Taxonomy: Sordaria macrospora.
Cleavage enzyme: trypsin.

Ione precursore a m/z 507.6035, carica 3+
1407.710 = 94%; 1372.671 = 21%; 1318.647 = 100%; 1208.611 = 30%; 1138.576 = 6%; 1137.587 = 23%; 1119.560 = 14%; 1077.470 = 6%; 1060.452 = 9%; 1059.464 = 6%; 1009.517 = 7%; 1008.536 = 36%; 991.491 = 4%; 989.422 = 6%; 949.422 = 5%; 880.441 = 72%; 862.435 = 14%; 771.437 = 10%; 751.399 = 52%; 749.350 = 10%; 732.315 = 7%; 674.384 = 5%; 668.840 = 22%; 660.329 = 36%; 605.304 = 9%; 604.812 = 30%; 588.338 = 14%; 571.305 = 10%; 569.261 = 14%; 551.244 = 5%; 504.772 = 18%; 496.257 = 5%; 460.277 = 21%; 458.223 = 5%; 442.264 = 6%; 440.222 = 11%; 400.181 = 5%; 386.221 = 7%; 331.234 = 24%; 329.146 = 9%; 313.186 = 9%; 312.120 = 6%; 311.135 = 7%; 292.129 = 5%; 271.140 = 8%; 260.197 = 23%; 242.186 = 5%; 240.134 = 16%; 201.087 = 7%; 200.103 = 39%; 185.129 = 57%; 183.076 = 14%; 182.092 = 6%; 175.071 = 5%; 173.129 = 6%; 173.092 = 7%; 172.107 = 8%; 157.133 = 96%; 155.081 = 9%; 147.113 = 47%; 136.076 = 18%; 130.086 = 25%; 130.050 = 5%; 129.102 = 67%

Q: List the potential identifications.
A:
* LAQAEKEYQEALK (very high)

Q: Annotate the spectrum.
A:
mz,ion
157.133,a2
1407.710,y12
880.441,y7
129.102,y1-H2O
185.129,b2
751.399,y6
147.113,y1
200.103,internal AQ
660.329,y11-NH3^2+
1008.536,y8
604.812,y10^2+
1208.611,y10
130.086,y1-NH3
331.234,y3
1137.587,y9
260.197,y2
668.840,y11^2+
460.277,y4
504.772,y8^2+
136.076,imm(Y)
862.435,y7-H2O
1119.560,y9-H2O
183.076,internal AE-H2O
588.338,y5
571.305,y5-NH3
313.186,b3
329.146,internal QAE
172.107,internal AQ-CO
271.140,internal AQA
173.092,internal AE-CO
201.087,internal AE
311.135,internal QAE-H2O
442.264,y4-H2O
496.257,y8-NH3^2+
400.181,internal AQAE
458.223,internal AEKE
242.186,y2-H2O
292.129,internal YQ